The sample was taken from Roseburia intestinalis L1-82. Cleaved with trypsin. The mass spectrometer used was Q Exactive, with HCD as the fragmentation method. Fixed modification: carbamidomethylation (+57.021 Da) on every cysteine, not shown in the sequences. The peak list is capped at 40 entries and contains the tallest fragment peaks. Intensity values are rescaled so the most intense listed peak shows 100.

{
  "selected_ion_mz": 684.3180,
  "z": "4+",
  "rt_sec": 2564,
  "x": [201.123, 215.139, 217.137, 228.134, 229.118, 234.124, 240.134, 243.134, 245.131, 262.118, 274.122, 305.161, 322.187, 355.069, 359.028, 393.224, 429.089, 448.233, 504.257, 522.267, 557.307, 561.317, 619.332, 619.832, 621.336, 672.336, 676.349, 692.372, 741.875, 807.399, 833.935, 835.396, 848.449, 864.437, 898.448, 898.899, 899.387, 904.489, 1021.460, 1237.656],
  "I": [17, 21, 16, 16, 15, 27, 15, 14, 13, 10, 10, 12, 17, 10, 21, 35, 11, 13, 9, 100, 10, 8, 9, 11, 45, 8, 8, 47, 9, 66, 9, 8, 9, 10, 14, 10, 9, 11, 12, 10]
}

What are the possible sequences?
IEKWDYADLKEMCNMDAVEAFR
Probability correct: 0.99

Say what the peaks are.
  201.123 int. DL-CO
  215.139 a2
  229.118 int. DL
  243.134 b2
  305.161 y2-NH3
  322.187 y2
  393.224 y3
  504.257 y4-H2O
  522.267 y4
  557.307 b4
  621.336 y5
  672.336 b5
  692.372 y6
  807.399 y7
  835.396 b6
  898.899 b14(2+)
  1021.460 b8

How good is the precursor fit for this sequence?
m/z calculated: 684.3132. Resulting error: +7.0 ppm.

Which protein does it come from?
Pyruvate:ferredoxin oxidoreductase (nifJ, C7GD83), residues 183 to 204.

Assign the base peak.
The ion y4 gives the peak at m/z 522.267; it corresponds to the last 4 residues (EAFR), charge 1+.